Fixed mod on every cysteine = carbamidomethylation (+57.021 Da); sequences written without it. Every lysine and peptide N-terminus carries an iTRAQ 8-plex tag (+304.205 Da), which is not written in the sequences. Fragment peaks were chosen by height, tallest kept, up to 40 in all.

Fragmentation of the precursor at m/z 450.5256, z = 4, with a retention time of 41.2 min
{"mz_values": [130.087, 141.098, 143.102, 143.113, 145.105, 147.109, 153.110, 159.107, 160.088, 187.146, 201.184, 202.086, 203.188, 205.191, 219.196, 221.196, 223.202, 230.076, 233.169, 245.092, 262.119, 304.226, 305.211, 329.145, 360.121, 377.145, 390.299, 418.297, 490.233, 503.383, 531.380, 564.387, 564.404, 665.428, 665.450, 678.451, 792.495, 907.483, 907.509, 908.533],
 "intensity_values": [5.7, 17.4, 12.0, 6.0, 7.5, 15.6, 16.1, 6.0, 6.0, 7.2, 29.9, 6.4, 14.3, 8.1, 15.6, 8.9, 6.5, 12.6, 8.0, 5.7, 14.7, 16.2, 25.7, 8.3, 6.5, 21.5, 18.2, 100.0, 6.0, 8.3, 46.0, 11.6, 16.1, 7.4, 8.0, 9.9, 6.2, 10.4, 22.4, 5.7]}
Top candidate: LLFNDVQTLK (confidence 99%)
Elemental formula: C69[13C]14H139N19[15N]2O22 | Precursor mass error: -4.5 ppm | Bond coverage: 7 of 9 | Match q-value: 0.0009 | Protein match: Plectin (Plec, Q9QXS1) | Residues: 599-608
Fragment ions: int(ND) at 230.076 | int(FN) at 262.119 | tag ion at 305.211 | int(NDV) at 329.145 | int(FND) at 377.145 | a1+ at 390.299 | b1+ at 418.297 | int(LFND) at 490.233 | a2+ at 503.383 | b2+ at 531.380 | y2+ at 564.404 | y3+ at 665.450 | b3+ at 678.451 | b4+ at 792.495 | b5+ at 907.509

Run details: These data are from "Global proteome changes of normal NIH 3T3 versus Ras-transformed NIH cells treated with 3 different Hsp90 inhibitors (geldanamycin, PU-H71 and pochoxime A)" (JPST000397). Material from Mus musculus was analysed. Recorded for this sample: material: cultured fibroblast cells; time: 24 h treatment; medium: DMEM with 10% fetal bovine serum; mixed in run: normal NIH-3T3 and Ras-transformed NIH-3T3 cells treated with vehicle (DMSO), geldanamycin, PU-H71 or pochoxime A. Enzyme: trypsin. The data come from TripleTOF 5600.